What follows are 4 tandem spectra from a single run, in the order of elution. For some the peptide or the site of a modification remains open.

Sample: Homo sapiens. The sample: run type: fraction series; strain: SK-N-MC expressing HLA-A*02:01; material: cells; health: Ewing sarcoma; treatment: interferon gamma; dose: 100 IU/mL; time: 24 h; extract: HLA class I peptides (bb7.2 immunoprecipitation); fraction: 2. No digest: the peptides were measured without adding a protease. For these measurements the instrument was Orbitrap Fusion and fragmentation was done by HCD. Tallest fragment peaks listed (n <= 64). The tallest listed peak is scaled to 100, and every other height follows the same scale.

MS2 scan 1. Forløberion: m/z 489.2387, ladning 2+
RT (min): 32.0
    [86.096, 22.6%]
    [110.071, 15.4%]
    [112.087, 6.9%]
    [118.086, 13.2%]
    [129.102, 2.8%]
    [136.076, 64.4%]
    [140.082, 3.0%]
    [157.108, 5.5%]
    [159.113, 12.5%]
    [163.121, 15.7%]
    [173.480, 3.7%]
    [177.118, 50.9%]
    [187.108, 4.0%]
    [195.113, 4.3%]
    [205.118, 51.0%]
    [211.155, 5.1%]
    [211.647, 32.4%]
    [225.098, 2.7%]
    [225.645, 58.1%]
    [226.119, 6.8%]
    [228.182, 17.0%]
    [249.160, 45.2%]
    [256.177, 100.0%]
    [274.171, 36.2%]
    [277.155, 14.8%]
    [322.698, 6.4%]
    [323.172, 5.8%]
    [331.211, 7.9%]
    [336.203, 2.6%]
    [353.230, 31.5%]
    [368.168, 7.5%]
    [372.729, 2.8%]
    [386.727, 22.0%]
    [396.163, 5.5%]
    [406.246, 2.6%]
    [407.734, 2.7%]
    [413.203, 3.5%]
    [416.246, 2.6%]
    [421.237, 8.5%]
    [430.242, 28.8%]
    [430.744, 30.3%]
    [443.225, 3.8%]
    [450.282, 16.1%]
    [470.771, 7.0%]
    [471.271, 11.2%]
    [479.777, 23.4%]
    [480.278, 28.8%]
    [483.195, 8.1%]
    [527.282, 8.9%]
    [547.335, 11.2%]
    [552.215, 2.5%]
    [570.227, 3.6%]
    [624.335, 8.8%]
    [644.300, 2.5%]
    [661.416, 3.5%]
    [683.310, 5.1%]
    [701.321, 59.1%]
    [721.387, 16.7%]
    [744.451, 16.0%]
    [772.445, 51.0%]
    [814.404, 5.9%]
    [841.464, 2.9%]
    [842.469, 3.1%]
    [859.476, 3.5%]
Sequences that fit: {"YIGSNHSSL": 0.80, "YLGSNHISS": 0.20}
The fragments do not clearly separate these candidates.
Peak annotations (top candidate):
    [86.096, 22.6%] immonium L/I
    [110.071, 15.4%] immonium H
    [112.087, 6.9%] unknown
    [118.086, 13.2%] unknown
    [129.102, 2.8%] unknown
    [136.076, 64.4%] immonium Y
    [140.082, 3.0%] unknown
    [157.108, 5.5%] unknown
    [159.113, 12.5%] unknown
    [163.121, 15.7%] unknown
    [173.480, 3.7%] unknown
    [177.118, 50.9%] unknown
    [187.108, 4.0%] unknown
    [195.113, 4.3%] unknown
    [205.118, 51.0%] unknown
    [211.155, 5.1%] unknown
    [211.647, 32.4%] unknown
    [225.098, 2.7%] unknown
    [225.645, 58.1%] unknown
    [226.119, 6.8%] unknown
    [228.182, 17.0%] unknown
    [249.160, 45.2%] a2
    [256.177, 100.0%] unknown
    [274.171, 36.2%] unknown
    [277.155, 14.8%] b2
    [322.698, 6.4%] unknown
    [323.172, 5.8%] unknown
    [331.211, 7.9%] unknown
    [336.203, 2.6%] unknown
    [353.230, 31.5%] unknown
    [368.168, 7.5%] unknown
    [372.729, 2.8%] unknown
    [386.727, 22.0%] unknown
    [396.163, 5.5%] int GSNH
    [406.246, 2.6%] unknown
    [407.734, 2.7%] unknown
    [413.203, 3.5%] unknown
    [416.246, 2.6%] unknown
    [421.237, 8.5%] unknown
    [430.242, 28.8%] unknown
    [430.744, 30.3%] unknown
    [443.225, 3.8%] y4
    [450.282, 16.1%] unknown
    [470.771, 7.0%] unknown
    [471.271, 11.2%] unknown
    [479.777, 23.4%] unknown
    [480.278, 28.8%] unknown
    [483.195, 8.1%] unknown
    [527.282, 8.9%] unknown
    [547.335, 11.2%] unknown
    [552.215, 2.5%] unknown
    [570.227, 3.6%] unknown
    [624.335, 8.8%] unknown
    [644.300, 2.5%] y6
    [661.416, 3.5%] unknown
    [683.310, 5.1%] y7-H2O
    [701.321, 59.1%] y7
    [721.387, 16.7%] unknown
    [744.451, 16.0%] unknown
    [772.445, 51.0%] unknown
    [814.404, 5.9%] y8
    [841.464, 2.9%] unknown
    [842.469, 3.1%] unknown
    [859.476, 3.5%] unknown
Likely co-fragmented peptide: RVPPPPQSV/2 at m/z 488.78, with y1 118.086, y2 205.118, b2 256.177, b3 353.230, b4 450.282, y5 527.282, b5 547.335, y6 624.335, y7 721.387, b7 772.445, b8 859.476

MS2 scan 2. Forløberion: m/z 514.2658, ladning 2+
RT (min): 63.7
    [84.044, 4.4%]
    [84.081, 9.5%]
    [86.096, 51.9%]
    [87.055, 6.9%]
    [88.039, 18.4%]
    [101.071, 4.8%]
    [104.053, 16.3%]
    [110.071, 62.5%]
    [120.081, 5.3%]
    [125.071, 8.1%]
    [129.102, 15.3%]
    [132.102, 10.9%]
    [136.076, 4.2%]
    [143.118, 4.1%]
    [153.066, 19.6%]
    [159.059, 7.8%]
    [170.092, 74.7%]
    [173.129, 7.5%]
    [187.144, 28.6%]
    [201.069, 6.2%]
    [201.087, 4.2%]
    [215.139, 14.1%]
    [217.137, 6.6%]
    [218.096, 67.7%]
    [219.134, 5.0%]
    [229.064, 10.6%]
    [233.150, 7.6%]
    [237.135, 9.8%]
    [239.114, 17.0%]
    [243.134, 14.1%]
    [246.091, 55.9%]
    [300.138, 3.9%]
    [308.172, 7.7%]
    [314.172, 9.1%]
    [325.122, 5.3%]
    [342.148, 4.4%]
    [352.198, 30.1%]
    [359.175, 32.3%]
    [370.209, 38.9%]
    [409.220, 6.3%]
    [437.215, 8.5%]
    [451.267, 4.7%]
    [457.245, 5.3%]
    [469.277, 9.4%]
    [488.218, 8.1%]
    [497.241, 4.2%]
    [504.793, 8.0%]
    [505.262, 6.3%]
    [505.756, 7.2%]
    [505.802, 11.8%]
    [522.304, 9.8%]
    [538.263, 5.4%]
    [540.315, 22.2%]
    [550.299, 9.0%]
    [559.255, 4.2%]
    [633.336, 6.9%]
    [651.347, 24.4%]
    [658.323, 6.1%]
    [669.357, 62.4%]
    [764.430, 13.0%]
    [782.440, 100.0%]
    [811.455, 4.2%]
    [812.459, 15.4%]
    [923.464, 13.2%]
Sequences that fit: {"NMLEAVHTI": 0.99}
Mods: none
Protein: Dual specificity protein kinase TTK (TTK, P33981)
Protein positions: 630-638
Protein's organism: Homo sapiens
Peak annotations:
    [84.044, 4.4%] immonium E-H2O
    [84.081, 9.5%] unknown
    [86.096, 51.9%] immonium L/I
    [87.055, 6.9%] a1
    [88.039, 18.4%] unknown
    [101.071, 4.8%] unknown
    [104.053, 16.3%] immonium M
    [110.071, 62.5%] immonium H
    [120.081, 5.3%] unknown
    [125.071, 8.1%] unknown
    [129.102, 15.3%] unknown
    [132.102, 10.9%] y1
    [136.076, 4.2%] unknown
    [143.118, 4.1%] unknown
    [153.066, 19.6%] unknown
    [159.059, 7.8%] unknown
    [170.092, 74.7%] unknown
    [173.129, 7.5%] unknown
    [187.144, 28.6%] unknown
    [201.069, 6.2%] unknown
    [201.087, 4.2%] int EA
    [215.139, 14.1%] y2-H2O
    [217.137, 6.6%] unknown
    [218.096, 67.7%] a2
    [219.134, 5.0%] unknown
    [229.064, 10.6%] b2-NH3
    [233.150, 7.6%] y2
    [237.135, 9.8%] int VH
    [239.114, 17.0%] int HT
    [243.134, 14.1%] int LE
    [246.091, 55.9%] b2
    [300.138, 3.9%] unknown
    [308.172, 7.7%] int AVH
    [314.172, 9.1%] int LEA
    [325.122, 5.3%] unknown
    [342.148, 4.4%] b3-NH3
    [352.198, 30.1%] y3-H2O
    [359.175, 32.3%] b3
    [370.209, 38.9%] y3
    [409.220, 6.3%] int AVHT
    [437.215, 8.5%] int EAVH
    [451.267, 4.7%] y4-H2O
    [457.245, 5.3%] y8^2
    [469.277, 9.4%] y4
    [488.218, 8.1%] b4
    [497.241, 4.2%] unknown
    [504.793, 8.0%] unknown
    [505.262, 6.3%] prec-H2O^2
    [505.756, 7.2%] prec-NH3^2
    [505.802, 11.8%] unknown
    [522.304, 9.8%] y5-H2O
    [538.263, 5.4%] unknown
    [540.315, 22.2%] y5
    [550.299, 9.0%] unknown
    [559.255, 4.2%] b5
    [633.336, 6.9%] unknown
    [651.347, 24.4%] y6-H2O
    [658.323, 6.1%] b6
    [669.357, 62.4%] y6
    [764.430, 13.0%] y7-H2O
    [782.440, 100.0%] y7
    [811.455, 4.2%] unknown
    [812.459, 15.4%] unknown
    [923.464, 13.2%] unknown

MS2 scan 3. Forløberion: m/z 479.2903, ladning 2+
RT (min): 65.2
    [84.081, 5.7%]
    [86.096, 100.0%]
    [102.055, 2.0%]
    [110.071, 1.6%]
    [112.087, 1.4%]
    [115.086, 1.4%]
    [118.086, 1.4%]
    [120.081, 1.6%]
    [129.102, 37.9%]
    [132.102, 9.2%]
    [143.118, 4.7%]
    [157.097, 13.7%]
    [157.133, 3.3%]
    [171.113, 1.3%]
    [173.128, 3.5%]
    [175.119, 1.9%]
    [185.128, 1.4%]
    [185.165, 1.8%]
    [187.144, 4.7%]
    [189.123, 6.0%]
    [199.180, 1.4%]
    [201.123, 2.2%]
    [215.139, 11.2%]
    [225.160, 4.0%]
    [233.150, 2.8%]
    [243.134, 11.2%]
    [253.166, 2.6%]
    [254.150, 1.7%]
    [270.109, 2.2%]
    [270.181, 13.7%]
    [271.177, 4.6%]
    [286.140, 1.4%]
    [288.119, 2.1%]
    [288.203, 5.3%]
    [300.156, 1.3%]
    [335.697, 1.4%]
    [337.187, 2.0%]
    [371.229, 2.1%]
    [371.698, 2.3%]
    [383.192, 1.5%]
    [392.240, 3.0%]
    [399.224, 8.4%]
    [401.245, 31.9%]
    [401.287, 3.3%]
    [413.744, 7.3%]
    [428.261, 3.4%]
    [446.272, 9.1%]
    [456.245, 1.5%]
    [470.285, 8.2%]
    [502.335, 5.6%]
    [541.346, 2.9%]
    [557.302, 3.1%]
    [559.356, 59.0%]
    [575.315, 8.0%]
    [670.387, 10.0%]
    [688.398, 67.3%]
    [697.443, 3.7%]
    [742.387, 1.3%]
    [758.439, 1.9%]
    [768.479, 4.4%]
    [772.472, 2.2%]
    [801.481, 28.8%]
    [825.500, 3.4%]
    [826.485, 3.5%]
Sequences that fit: {"TLSPGTIRI": 0.99}
Mods: none
Protein: Homeobox protein PKNOX1 (PKNOX1, P55347)
Protein positions: 228-236
Protein's organism: Homo sapiens
Peak annotations:
    [84.081, 5.7%] unknown
    [86.096, 100.0%] immonium L/I
    [102.055, 2.0%] unknown
    [110.071, 1.6%] unknown
    [112.087, 1.4%] immonium R-NH3
    [115.086, 1.4%] unknown
    [118.086, 1.4%] unknown
    [120.081, 1.6%] unknown
    [129.102, 37.9%] unknown
    [132.102, 9.2%] y1
    [143.118, 4.7%] unknown
    [157.097, 13.7%] unknown
    [157.133, 3.3%] unknown
    [171.113, 1.3%] unknown
    [173.128, 3.5%] int LS-CO
    [175.119, 1.9%] unknown
    [185.128, 1.4%] unknown
    [185.165, 1.8%] unknown
    [187.144, 4.7%] a2
    [189.123, 6.0%] unknown
    [199.180, 1.4%] unknown
    [201.123, 2.2%] int LS
    [215.139, 11.2%] b2
    [225.160, 4.0%] unknown
    [233.150, 2.8%] unknown
    [243.134, 11.2%] unknown
    [253.166, 2.6%] unknown
    [254.150, 1.7%] unknown
    [270.109, 2.2%] unknown
    [270.181, 13.7%] unknown
    [271.177, 4.6%] y2-NH3
    [286.140, 1.4%] unknown
    [288.119, 2.1%] unknown
    [288.203, 5.3%] y2
    [300.156, 1.3%] unknown
    [335.697, 1.4%] unknown
    [337.187, 2.0%] unknown
    [371.229, 2.1%] a4
    [371.698, 2.3%] unknown
    [383.192, 1.5%] unknown
    [392.240, 3.0%] unknown
    [399.224, 8.4%] b4
    [401.245, 31.9%] unknown
    [401.287, 3.3%] y3
    [413.744, 7.3%] b8^2
    [428.261, 3.4%] int GTIR
    [446.272, 9.1%] unknown
    [456.245, 1.5%] b5
    [470.285, 8.2%] prec-H2O^2
    [502.335, 5.6%] y4
    [541.346, 2.9%] y5-H2O
    [557.302, 3.1%] unknown
    [559.356, 59.0%] y5
    [575.315, 8.0%] unknown
    [670.387, 10.0%] unknown
    [688.398, 67.3%] unknown
    [697.443, 3.7%] unknown
    [742.387, 1.3%] unknown
    [758.439, 1.9%] unknown
    [768.479, 4.4%] unknown
    [772.472, 2.2%] unknown
    [801.481, 28.8%] unknown
    [825.500, 3.4%] unknown
    [826.485, 3.5%] b8

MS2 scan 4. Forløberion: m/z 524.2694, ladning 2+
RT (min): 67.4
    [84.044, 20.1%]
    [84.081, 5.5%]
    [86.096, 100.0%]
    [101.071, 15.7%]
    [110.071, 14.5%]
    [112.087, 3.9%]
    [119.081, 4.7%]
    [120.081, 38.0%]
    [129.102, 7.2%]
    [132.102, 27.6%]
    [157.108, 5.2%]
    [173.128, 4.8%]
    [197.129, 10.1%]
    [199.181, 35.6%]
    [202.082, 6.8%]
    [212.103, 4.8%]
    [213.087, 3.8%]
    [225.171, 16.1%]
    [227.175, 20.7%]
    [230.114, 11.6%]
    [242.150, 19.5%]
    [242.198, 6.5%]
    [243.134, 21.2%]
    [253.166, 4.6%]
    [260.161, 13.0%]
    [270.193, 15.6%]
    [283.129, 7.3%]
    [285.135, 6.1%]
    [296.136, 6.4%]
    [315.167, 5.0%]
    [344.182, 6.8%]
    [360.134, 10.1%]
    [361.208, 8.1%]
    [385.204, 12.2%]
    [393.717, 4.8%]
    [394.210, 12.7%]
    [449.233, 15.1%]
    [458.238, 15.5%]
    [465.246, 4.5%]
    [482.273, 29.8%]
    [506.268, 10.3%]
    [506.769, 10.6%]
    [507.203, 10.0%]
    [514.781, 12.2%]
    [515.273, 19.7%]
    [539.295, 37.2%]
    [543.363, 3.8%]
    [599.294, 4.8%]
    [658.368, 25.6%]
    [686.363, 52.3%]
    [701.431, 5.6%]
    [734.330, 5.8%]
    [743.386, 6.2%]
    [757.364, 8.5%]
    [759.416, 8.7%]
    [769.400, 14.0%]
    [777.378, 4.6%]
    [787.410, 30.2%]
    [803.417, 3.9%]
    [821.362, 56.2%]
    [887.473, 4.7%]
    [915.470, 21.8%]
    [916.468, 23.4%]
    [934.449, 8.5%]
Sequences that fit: {"LLSNLFHGM(ox)": 0.99}
Mods: oxidation on M9
Protein: Eukaryotic translation initiation factor 3 subunit M (EIF3M, Q7L2H7)
Protein positions: 105-113
Protein's organism: Homo sapiens
Peak annotations:
    [84.044, 20.1%] unknown
    [84.081, 5.5%] unknown
    [86.096, 100.0%] immonium L/I
    [101.071, 15.7%] unknown
    [110.071, 14.5%] immonium H
    [112.087, 3.9%] unknown
    [119.081, 4.7%] unknown
    [120.081, 38.0%] immonium F
    [129.102, 7.2%] unknown
    [132.102, 27.6%] unknown
    [157.108, 5.2%] unknown
    [173.128, 4.8%] unknown
    [197.129, 10.1%] unknown
    [199.181, 35.6%] a2
    [202.082, 6.8%] unknown
    [212.103, 4.8%] unknown
    [213.087, 3.8%] unknown
    [225.171, 16.1%] unknown
    [227.175, 20.7%] b2
    [230.114, 11.6%] unknown
    [242.150, 19.5%] unknown
    [242.198, 6.5%] unknown
    [243.134, 21.2%] unknown
    [253.166, 4.6%] unknown
    [260.161, 13.0%] unknown
    [270.193, 15.6%] unknown
    [283.129, 7.3%] unknown
    [285.135, 6.1%] unknown
    [296.136, 6.4%] y3-CH4SO
    [315.167, 5.0%] int LSN
    [344.182, 6.8%] unknown
    [360.134, 10.1%] y3
    [361.208, 8.1%] unknown
    [385.204, 12.2%] unknown
    [393.717, 4.8%] unknown
    [394.210, 12.7%] unknown
    [449.233, 15.1%] unknown
    [458.238, 15.5%] unknown
    [465.246, 4.5%] unknown
    [482.273, 29.8%] unknown
    [506.268, 10.3%] unknown
    [506.769, 10.6%] unknown
    [507.203, 10.0%] y4
    [514.781, 12.2%] unknown
    [515.273, 19.7%] unknown
    [539.295, 37.2%] unknown
    [543.363, 3.8%] unknown
    [599.294, 4.8%] unknown
    [658.368, 25.6%] unknown
    [686.363, 52.3%] unknown
    [701.431, 5.6%] unknown
    [734.330, 5.8%] y6
    [743.386, 6.2%] unknown
    [757.364, 8.5%] y7-CH4SO
    [759.416, 8.7%] unknown
    [769.400, 14.0%] unknown
    [777.378, 4.6%] unknown
    [787.410, 30.2%] unknown
    [803.417, 3.9%] unknown
    [821.362, 56.2%] y7
    [887.473, 4.7%] unknown
    [915.470, 21.8%] unknown
    [916.468, 23.4%] unknown
    [934.449, 8.5%] y8
Likely co-fragmented peptide: RLPDGFTQL/2 at m/z 523.79, with y1 132.102, y2 260.161, b2 270.193, y3 361.208, b4 482.273, b5 539.295, b6 686.363, y7 777.378, b7 787.410, b8 915.470